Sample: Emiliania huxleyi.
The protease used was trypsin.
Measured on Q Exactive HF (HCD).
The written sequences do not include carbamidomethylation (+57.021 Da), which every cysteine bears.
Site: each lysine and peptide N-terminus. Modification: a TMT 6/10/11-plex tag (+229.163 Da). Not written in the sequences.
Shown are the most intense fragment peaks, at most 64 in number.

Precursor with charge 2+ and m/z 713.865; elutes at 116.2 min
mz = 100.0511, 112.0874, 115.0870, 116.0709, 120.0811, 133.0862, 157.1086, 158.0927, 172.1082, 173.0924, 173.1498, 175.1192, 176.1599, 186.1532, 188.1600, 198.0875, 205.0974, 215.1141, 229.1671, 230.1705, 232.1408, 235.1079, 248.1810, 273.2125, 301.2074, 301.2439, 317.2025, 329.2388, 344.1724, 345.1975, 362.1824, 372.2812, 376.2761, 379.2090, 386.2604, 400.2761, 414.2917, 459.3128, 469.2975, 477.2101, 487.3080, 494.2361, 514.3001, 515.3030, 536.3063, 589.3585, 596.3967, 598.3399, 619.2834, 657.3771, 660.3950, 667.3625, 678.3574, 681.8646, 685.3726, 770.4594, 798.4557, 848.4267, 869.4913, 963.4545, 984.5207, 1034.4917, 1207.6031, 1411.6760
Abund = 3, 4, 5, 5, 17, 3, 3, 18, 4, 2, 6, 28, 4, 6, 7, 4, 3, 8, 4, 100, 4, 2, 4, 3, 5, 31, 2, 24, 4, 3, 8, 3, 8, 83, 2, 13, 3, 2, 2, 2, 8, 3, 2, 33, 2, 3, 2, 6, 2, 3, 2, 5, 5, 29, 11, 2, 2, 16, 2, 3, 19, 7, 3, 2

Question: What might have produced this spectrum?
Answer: VADM[Oxidation]SLADFGR
Assignment confidence: confident

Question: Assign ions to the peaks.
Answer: y(1) 175.1192, y(2) 232.1408, y(3) 379.2090, y(4) 494.2361, y(6) 678.3574, b(1) 329.2388, b(2) 400.2761, b(3) 515.3030, y(1)-H2O 157.1086, y(1)-NH3 158.0927, y(2)-NH3 215.1141, y(3)-NH3 362.1824, y(4)-NH3 477.2101, y(8)-CH4SO 848.4267, y(9)-CH4SO 963.4545, y(10)-CH4SO 1034.4917, b(4)-CH4SO 598.3399, b(5)-CH4SO 685.3726, b(6)-CH4SO 798.4557, b(7)-CH4SO 869.4913, b(8)-CH4SO 984.5207, a(1) 301.2439, a(2) 372.2812, a(3) 487.3080, prec-CH4SO 2+ 681.8646, internal-FG 205.0974, immonium R-NH3 112.0874, immonium F 120.0811, whole tag 230.1705

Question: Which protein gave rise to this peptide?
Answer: Adenosylhomocysteinase (EHUX00137_LOCUS45828, A0A6V2YQE6), residues 39 to 49; the same sequence is also encoded elsewhere (other genes: 1).

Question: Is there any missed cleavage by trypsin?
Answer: Zero missed sites.

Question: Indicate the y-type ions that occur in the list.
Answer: y1, y2, y3, y4 and y6.

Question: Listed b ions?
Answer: b1, b2 and b3.